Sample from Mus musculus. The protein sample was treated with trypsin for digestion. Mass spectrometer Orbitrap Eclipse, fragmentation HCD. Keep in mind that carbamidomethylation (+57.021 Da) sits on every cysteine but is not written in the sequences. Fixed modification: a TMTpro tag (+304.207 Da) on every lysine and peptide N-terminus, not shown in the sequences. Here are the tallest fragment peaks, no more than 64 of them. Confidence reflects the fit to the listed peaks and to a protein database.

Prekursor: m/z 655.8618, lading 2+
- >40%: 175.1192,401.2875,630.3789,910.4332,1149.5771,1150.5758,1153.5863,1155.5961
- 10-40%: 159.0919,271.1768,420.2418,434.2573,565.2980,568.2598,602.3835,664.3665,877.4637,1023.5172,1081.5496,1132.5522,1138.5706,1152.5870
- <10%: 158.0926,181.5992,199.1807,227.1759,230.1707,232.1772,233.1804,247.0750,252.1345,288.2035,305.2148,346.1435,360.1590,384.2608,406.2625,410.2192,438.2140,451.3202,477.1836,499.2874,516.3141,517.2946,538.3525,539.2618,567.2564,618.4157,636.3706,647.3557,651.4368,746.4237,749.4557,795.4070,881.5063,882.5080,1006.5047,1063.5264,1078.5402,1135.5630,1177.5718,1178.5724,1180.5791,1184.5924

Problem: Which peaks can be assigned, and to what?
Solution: y1 +R 175.12, y2 +L 288.20, y3 +I 401.29, y4 +D 516.31, y5 +M 647.36, y6 +V 746.42, y7 +M 877.46, b1 +E 434.26, b2 +M 565.30, b3 +V 664.37, b4 +M 795.41, b5 +D 910.43, b6 +I 1023.52, y1-NH3 158.09, y2-NH3 271.18, y3-NH3 384.26, y4-NH3 499.29, a1 406.26, a3 636.37, internal VMD 346.14, internal MDI 360.16, internal MVMD 477.18, tag ion 305.21

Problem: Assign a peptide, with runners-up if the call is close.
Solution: EMVMDILR (confidence 99%)

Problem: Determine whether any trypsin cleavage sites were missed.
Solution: No.

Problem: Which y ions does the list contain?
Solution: y1, y2, y3, y4, y5, y6 and y7.

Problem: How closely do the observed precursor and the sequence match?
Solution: The theoretical value, m/z 655.8602, yields a relative error of +2.4 ppm.

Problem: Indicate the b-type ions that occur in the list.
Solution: b1, b2, b3, b4, b5 and b6.